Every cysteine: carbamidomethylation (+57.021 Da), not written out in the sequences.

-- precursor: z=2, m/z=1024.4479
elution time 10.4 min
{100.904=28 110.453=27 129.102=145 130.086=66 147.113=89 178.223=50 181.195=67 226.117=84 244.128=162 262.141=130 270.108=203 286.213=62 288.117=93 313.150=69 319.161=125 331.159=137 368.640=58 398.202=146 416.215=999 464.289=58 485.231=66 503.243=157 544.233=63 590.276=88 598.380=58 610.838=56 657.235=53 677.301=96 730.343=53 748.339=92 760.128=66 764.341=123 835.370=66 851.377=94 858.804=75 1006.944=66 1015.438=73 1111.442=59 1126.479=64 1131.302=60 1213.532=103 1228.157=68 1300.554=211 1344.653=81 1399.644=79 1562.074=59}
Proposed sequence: KDSGSSSVSSTSSSSSSSPGDK
Reliability: 0.99
Runners-up: none
Chemical formula: C77H130N24O41
Intensity explained: 77%
Neutral mass: 2046.881 Da
Residues whose order the peaks leave open: K1-D2, G4-S7, T11-S13
Peak annotations:
{100.904=28[?] 110.453=27[?] 129.102=145[y1-H2O] 130.086=66[y1-NH3] 147.113=89[y1] 178.223=50[?] 181.195=67[?] 226.117=84[b2-H2O] 244.128=162[b2] 262.141=130[y2] 270.108=203[internal PGD] 286.213=62[?] 288.117=93[?] 313.150=69[b3-H2O] 319.161=125[y3] 331.159=137[b3] 368.640=58[?] 398.202=146[y4-H2O] 416.215=999[y4] 464.289=58[?] 485.231=66[y5-H2O] 503.243=157[y5] 544.233=63[b6-H2O] 590.276=88[y6] 598.380=58[?] 610.838=56[?] 657.235=53[?] 677.301=96[y7] 730.343=53[b8-H2O] 748.339=92[b8] 760.128=66[?] 764.341=123[y8] 835.370=66[b9] 851.377=94[y9] 858.804=75[?] 1006.944=66[?] 1015.438=73[prec-H2O++] 1111.442=59[?] 1126.479=64[y12] 1131.302=60[?] 1213.532=103[y13] 1228.157=68[?] 1300.554=211[y14] 1344.653=81[?] 1399.644=79[y15] 1562.074=59[?]}

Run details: Sample conditions: run type: standard. Ion dissociation was performed by HCD. No biological sample was used; the peptides were synthesised.